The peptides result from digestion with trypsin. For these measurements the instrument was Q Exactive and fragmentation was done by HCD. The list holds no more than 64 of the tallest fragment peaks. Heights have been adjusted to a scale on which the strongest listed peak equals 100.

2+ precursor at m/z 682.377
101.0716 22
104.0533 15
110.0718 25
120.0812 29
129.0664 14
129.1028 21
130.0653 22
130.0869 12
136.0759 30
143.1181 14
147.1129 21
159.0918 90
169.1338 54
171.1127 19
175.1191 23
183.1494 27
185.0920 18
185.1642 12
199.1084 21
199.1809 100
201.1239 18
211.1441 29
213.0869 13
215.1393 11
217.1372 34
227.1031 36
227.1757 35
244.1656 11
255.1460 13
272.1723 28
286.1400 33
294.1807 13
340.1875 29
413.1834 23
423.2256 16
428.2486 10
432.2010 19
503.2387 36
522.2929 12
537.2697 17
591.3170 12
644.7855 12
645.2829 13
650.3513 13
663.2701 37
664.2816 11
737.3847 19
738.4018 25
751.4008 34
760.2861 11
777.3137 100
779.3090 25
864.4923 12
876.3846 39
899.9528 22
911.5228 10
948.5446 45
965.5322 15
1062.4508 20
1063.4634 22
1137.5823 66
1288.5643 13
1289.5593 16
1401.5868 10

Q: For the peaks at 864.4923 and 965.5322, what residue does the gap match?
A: The gap comes to 101.0399. The residue that fits is threonine (T), residue mass 101.0477.

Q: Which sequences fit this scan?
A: LLGDTITLQDFK, probability 99%

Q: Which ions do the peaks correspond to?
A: 199.1809 a2, 1137.5823 y10, 227.1757 b2, 751.4008 y6, 286.1400 int LGD, 120.0812 imm. F, 101.0716 imm. Q, 129.1028 y1-H2O, 147.1129 y1, 537.2697 y4, 965.5322 y8, 294.1807 y2, 650.3513 y5, 130.0869 y1-NH3, 864.4923 y7

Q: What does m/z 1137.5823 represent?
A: m/z 1137.5823 is identified as y10, representing the last 10 residues (GDTITLQDFK), charge 1+.